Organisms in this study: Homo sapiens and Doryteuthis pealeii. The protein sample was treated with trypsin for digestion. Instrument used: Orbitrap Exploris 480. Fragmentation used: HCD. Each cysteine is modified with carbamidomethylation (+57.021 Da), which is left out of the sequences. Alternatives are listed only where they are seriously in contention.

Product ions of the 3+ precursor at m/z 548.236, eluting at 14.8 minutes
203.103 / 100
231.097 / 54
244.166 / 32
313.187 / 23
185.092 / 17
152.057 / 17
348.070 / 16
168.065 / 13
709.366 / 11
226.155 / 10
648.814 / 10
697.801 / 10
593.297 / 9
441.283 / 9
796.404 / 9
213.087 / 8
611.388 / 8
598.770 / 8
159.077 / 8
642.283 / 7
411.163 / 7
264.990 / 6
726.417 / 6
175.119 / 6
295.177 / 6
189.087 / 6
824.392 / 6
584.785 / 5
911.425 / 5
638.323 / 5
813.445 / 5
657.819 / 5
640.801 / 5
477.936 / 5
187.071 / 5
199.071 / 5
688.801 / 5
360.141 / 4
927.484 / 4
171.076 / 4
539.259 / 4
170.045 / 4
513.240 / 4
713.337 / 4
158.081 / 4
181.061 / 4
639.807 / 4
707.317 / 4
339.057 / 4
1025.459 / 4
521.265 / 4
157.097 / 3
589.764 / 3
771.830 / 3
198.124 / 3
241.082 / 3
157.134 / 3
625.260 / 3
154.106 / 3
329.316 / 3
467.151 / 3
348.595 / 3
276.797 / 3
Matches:
  TEESGNNSDAVKS(ph)PK - near certain, 99%
Theoretical neutral mass: 1641.6883 Da; Matched intensity: 66%; Backbone bonds with an ion: 11 of 14; Protein: Anion exchange protein (Q8I8G6); Residues: 1146-1160; Residues whose order the peaks leave open: T1-E2, G5-N6, P14-K15
Peak labels: y3-H3PO4(2+) = 157.097, internal-DA-CO = 159.077, internal-DA = 187.071, a2 = 203.103, b2-H2O = 213.087, y2-H2O = 226.155, b2 = 231.097, y2 = 244.166, y3-H3PO4 = 313.187, b3 = 360.141, y3 = 411.163, y4-H3PO4 = 441.283, y9(2+) = 513.240, y10-H3PO4(2+) = 521.265, y4 = 539.259, y11-H2O(2+) = 589.764, y12-H3PO4(2+) = 593.297, y11(2+) = 598.770, y6-H3PO4 = 611.388, y5 = 638.323, y12(2+) = 642.283, y13-H3PO4(2+) = 657.819, y13-H2O(2+) = 697.801, y6 = 709.366, y7-H3PO4 = 726.417, y8-H3PO4 = 813.445, y7 = 824.392, y8 = 911.425, y9-H3PO4 = 927.484, y9 = 1025.459